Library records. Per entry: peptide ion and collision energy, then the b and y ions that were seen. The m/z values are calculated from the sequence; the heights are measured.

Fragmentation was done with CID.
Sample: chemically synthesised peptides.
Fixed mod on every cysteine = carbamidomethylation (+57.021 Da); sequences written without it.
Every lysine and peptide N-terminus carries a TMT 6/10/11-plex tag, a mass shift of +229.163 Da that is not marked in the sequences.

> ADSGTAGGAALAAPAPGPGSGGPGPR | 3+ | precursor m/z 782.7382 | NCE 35
391.201 | 3 (y9++)
426.246 | 3 (y4+)
468.238 | 43 (y11++)
483.267 | 3 (y5+)
503.266 | 2 (b3+)
540.289 | 3 (y6+)
552.283 | 35 (y13++)
587.802 | 25 (y14++)
623.320 | 11 (y15++)
627.321 | 3 (y7+)
679.862 | 3 (y16++)
684.342 | 3 (y8+)
715.381 | 3 (y17++)
732.373 | 11 (b6+)
750.900 | 38 (y18++)
838.417 | 3 (y10+)
846.415 | 2 (b8+)
917.453 | 5 (b9+)
935.469 | 37 (y11+)
988.490 | 8 (b10+)
1006.506 | 3 (y12+)
1101.574 | 3 (b11+)
1103.559 | 100 (y13+)
1172.611 | 8 (b12+)
1174.596 | 11 (y14+)
1243.648 | 20 (b13+)
1245.633 | 6 (y15+)
1411.738 | 9 (b15+)

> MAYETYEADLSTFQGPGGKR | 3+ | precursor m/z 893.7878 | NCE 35
361.211 | 17 (b1+)
372.240 | 3 (y5++)
400.751 | 4 (y6++)
432.248 | 10 (b2+)
464.780 | 3 (y7++)
532.377 | 2 (y2+)
538.314 | 5 (y8++)
588.838 | 8 (y9++)
589.398 | 7 (y3+)
595.311 | 14 (b3+)
632.354 | 10 (y10++)
646.420 | 4 (y4+)
688.896 | 100 (y11++)
724.354 | 23 (b4+)
743.473 | 25 (y5+)
746.409 | 3 (y12++)
781.928 | 31 (y13++)
800.494 | 35 (y6+)
825.401 | 23 (b5+)
846.449 | 11 (y14++)
927.981 | 6 (y15++)
928.553 | 15 (y7+)
978.505 | 29 (y16++)
988.465 | 23 (b6+)
1043.026 | 8 (y17++)
1075.621 | 11 (y8+)
1117.507 | 16 (b7+)
1124.558 | 21 (y18++)
1160.076 | 24 (y19++)
1176.669 | 8 (y9+)
1188.544 | 8 (b8+)
1253.122 | 29 (b19++)
1263.701 | 30 (y10+)
1303.571 | 38 (b9+)
1376.785 | 9 (y11+)
1416.655 | 5 (b10+)
1491.812 | 3 (y12+)
1503.688 | 2 (b11+)
1562.849 | 3 (y13+)
1691.891 | 4 (y14+)
1879.862 | 1 (b14+)

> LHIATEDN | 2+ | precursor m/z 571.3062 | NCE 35
248.088 | 6 (y2+)
332.721 | 4 (b4++)
343.254 | 5 (b1+)
377.130 | 4 (y3+)
383.245 | 5 (b5++)
400.183 | 2 (y7++)
447.766 | 19 (b6++)
478.178 | 9 (y4+)
480.313 | 11 (b2+)
505.279 | 100 (b7++)
549.215 | 36 (y5+)
593.397 | 15 (b3+)
662.299 | 3 (y6+)
664.434 | 21 (b4+)
765.482 | 10 (b5+)
799.358 | 2 (y7+)
894.525 | 8 (b6+)
1009.552 | 2 (b7+)

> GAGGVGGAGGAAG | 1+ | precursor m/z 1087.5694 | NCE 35
358.229 | 3 (b2+)
415.250 | 7 (b3+)
460.215 | 1 (y7+)
472.272 | 23 (b4+)
517.237 | 2 (y8+)
571.340 | 27 (b5+)
616.305 | 1 (y9+)
628.362 | 24 (b6+)
685.383 | 30 (b7+)
756.420 | 43 (b8+)
813.442 | 31 (b9+)
870.463 | 45 (b10+)
941.500 | 100 (b11+)
1012.537 | 83 (b12+)

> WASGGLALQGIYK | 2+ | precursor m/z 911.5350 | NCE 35
376.276 | 100 (y1+)
416.250 | 48 (b1+)
475.797 | 10 (y6++)
487.287 | 36 (b2+)
511.316 | 3 (y7++)
539.339 | 57 (y2+)
574.319 | 23 (b3+)
631.340 | 13 (b4+)
652.423 | 9 (y3+)
668.395 | 1 (y11++)
688.362 | 34 (b5+)
703.914 | 17 (y12++)
709.445 | 65 (y4+)
801.446 | 67 (b6+)
837.503 | 46 (y5+)
872.483 | 75 (b7+)
950.587 | 37 (y6+)
985.567 | 43 (b8+)
1021.624 | 39 (y7+)
1113.625 | 42 (b9+)
1134.708 | 11 (y8+)
1170.647 | 14 (b10+)
1191.730 | 13 (y9+)
1248.751 | 32 (y10+)
1283.731 | 27 (b11+)
1335.783 | 36 (y11+)
1406.820 | 39 (y12+)
1446.794 | 26 (b12+)

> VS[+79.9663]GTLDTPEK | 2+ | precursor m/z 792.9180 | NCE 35
329.239 | 5 (b1+)
376.276 | 12 (y1+)
496.237 | 7 (b2+)
505.318 | 2 (y2+)
553.258 | 1 (b3+)
602.371 | 27 (y3+)
654.306 | 3 (b4+)
703.419 | 100 (y4+)
767.390 | 4 (b5+)
818.446 | 11 (y5+)
882.417 | 50 (b6+)
931.530 | 8 (y6+)
983.465 | 3 (b7+)
1032.578 | 3 (y7+)
1089.599 | 32 (y8+)
1209.560 | 4 (b9+)
1256.597 | 2 (y9+)

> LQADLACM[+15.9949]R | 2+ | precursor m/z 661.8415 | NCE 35
343.254 | 100 (b1+)
471.313 | 100 (b2+)
542.350 | 100 (b3+)
666.306 | 50 (y5+)
770.461 | 50 (b5+)
841.498 | 100 (b6+)
980.429 | 50 (y8+)
1001.529 | 50 (b7+)

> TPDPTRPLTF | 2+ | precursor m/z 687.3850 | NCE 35
331.218 | 11 (b1+)
449.253 | 3 (b6++)
477.271 | 1 (y4+)
543.298 | 85 (b3+)
604.845 | 3 (b9++)
831.472 | 100 (y7+)
897.499 | 2 (b6+)
1043.552 | 15 (y9+)

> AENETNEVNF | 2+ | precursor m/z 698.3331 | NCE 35
280.129 | 34 (y2+)
379.198 | 8 (y3+)
430.250 | 3 (b2+)
508.240 | 6 (y4+)
544.293 | 4 (b3+)
622.283 | 4 (y5+)
673.335 | 10 (b4+)
723.331 | 3 (y6+)
774.383 | 10 (b5+)
888.426 | 13 (b6+)
966.416 | 1 (y8+)
1017.469 | 37 (b7+)
1116.537 | 100 (b8+)
1230.580 | 1 (b9+)

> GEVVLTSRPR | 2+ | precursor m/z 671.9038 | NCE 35
272.172 | 40 (y2+)
287.192 | 12 (b1+)
416.234 | 80 (b2+)
428.273 | 8 (y3+)
464.290 | 8 (y8++)
515.305 | 68 (y4+)
528.812 | 8 (y9++)
536.322 | 88 (b8++)
584.848 | 44 (b9++)
614.371 | 100 (b4+)
616.353 | 36 (y5+)
727.455 | 56 (b5+)
729.437 | 32 (y6+)
828.505 | 56 (y7+)
915.535 | 12 (b7+)
927.573 | 36 (y8+)
1056.616 | 8 (y9+)
1071.636 | 44 (b8+)
1168.689 | 16 (b9+)

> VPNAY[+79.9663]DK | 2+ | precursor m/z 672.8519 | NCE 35
329.239 | 54 (b1+)
376.276 | 35 (y1+)
491.303 | 3 (y2+)
508.736 | 18 (y6++)
540.334 | 6 (b3+)
611.371 | 2 (b4+)
734.332 | 3 (y3+)
805.369 | 8 (y4+)
854.401 | 1 (b5+)
919.412 | 6 (y5+)
969.428 | 26 (b6+)
1016.465 | 100 (y6+)

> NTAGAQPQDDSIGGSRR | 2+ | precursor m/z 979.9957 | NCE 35
344.213 | 4 (b1+)
445.261 | 5 (b2+)
516.298 | 5 (b3+)
532.295 | 1 (y5+)
573.319 | 8 (b4+)
644.357 | 11 (b5+)
645.379 | 1 (y6+)
732.411 | 63 (y7+)
757.869 | 6 (y15++)
772.415 | 45 (b6+)
808.393 | 9 (y16++)
847.438 | 55 (y8+)
869.468 | 5 (b7+)
892.940 | 29 (b16++)
962.465 | 94 (y9+)
997.526 | 6 (b8+)
1112.553 | 100 (b9+)
1187.576 | 6 (y11+)
1227.580 | 85 (b10+)
1314.612 | 3 (b11+)
1315.635 | 2 (y12+)
1484.718 | 1 (b13+)
1784.872 | 6 (b16+)

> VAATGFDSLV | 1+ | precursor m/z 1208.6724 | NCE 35
400.276 | 9 (b2+)
471.313 | 13 (b3+)
572.361 | 12 (b4+)
629.382 | 11 (b5+)
776.450 | 16 (b6+)
880.441 | 2 (y9+)
891.477 | 100 (b7+)
978.509 | 66 (b8+)
1091.593 | 68 (b9+)